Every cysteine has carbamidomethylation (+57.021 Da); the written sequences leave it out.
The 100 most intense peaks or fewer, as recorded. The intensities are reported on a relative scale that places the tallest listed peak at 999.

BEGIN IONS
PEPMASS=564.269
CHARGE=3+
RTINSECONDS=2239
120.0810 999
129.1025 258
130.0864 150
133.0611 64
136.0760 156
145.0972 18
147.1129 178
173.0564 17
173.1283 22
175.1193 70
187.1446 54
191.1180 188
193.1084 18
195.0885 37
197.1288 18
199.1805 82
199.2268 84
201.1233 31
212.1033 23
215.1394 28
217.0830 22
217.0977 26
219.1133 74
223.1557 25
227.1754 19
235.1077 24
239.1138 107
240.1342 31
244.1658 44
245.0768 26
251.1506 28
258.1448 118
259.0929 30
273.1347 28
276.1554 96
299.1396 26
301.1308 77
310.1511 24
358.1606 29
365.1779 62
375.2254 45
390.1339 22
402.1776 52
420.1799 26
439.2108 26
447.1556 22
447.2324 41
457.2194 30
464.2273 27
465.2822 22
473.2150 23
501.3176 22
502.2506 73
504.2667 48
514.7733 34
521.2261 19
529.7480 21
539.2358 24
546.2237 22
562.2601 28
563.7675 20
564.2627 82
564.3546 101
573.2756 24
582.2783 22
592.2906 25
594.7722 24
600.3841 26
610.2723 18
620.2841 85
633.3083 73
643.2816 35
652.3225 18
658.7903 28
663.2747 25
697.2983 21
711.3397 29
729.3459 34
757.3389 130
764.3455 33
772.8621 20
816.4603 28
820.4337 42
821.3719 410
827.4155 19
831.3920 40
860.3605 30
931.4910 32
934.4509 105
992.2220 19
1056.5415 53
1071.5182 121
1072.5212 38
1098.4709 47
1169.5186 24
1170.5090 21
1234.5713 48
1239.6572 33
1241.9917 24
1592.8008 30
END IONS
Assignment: FATHYHIGMEEVEK
Reliability: 99%
PTMs: none | Elemental formula: C76H111N19O23S | Intensity explained: 67% | Cleavages seen: 11 of 13 | Stretches of unproven order: F1-A2, T3-H4
Interpreted peaks: y1 147.1129; y2 276.1554; y3 375.2254; y4 504.2667; y5 633.3083; y6 764.3455; y7 821.3719; y8 934.4509; y9 1071.5182; y10 1234.5713; b2 219.1133; b4 457.2194; b5 620.2841; b6 757.3389; b8^2 464.2273; b9^2 529.7480; b11^2 658.7903; y1-18 129.1025; y1-17 130.0864; y2-18 258.1448; b4-18 439.2108; b10-18 1169.5186; a2 191.1180; a5 592.2906; a6 729.3459; internal-HI-28 223.1557; internal-TH 239.1138; internal-HI 251.1506; internal-EE 259.0929; internal-HY-28 273.1347; internal-HY 301.1308; internal-ATH 310.1511; internal-EEV 358.1606; internal-MEE 390.1339; internal-THY 402.1776; internal-GMEE 447.1556; internal-ATHY 473.2150; internal-THYH 539.2358; imm. F 120.0810; imm. Y 136.0760; y9 13C 1072.5212

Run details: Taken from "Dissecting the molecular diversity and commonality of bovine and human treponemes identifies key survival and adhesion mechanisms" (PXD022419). The sample: organism: Treponema phagedenis; material: cell pellet. Enzyme: trypsin. Source instrument: Q Exactive.